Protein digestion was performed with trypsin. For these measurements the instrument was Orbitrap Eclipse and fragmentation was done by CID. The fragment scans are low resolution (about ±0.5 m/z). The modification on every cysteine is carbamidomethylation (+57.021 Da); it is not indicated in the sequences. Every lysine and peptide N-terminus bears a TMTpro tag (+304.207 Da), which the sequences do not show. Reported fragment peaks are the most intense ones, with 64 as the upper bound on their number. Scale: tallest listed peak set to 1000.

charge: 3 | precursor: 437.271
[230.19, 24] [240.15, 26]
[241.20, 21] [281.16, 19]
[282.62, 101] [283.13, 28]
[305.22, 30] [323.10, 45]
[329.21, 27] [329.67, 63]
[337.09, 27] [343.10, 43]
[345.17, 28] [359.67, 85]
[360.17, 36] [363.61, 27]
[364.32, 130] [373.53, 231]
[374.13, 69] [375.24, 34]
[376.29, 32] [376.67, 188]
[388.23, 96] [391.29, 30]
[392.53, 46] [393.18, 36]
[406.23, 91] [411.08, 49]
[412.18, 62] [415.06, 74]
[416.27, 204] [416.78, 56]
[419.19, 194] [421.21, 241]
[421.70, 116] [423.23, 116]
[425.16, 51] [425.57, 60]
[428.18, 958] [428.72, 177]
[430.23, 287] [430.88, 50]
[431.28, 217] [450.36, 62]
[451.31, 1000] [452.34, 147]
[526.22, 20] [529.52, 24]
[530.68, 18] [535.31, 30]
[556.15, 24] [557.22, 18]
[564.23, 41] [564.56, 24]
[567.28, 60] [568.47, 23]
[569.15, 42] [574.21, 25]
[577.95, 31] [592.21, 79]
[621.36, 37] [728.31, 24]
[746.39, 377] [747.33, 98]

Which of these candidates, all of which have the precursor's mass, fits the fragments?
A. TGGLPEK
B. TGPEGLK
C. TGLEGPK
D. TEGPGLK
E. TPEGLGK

Result: D, TEGPGLK.

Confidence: near certain, 99%
Identified fragments: 451.31 (y1) | 282.62 (y2++) | 621.36 (y3) | 359.67 (y4++) | 388.23 (y5++) | 406.23 (b1) | 535.31 (b2) | 592.21 (b3) | 746.39 (b5) | 373.53 (b5++) | 430.23 (b6++) | 421.21 (b6-H2O++) | 452.34 (y1 13C) | 747.33 (b5 13C)